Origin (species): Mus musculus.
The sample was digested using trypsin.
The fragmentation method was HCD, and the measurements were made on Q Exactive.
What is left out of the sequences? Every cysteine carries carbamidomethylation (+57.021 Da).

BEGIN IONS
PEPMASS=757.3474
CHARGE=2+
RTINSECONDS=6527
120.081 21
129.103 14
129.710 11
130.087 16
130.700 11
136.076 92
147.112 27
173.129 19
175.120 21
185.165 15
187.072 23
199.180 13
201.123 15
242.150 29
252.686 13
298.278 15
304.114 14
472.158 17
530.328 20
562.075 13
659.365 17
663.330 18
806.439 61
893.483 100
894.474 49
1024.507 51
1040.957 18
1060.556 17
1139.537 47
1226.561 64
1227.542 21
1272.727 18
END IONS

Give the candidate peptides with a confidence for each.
{"ADTSDMSFEELLR": "99%"}

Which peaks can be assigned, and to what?
893.48 = y7; 1226.56 = y10; 806.44 = y6; 1024.51 = y8; 1139.54 = y9; 187.07 = b2; 175.12 = y1; 120.08 = immonium F; 530.33 = y4; 659.37 = y5; 472.16 = b5-H2O; 304.11 = internal-DTS

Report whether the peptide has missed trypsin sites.
No, none.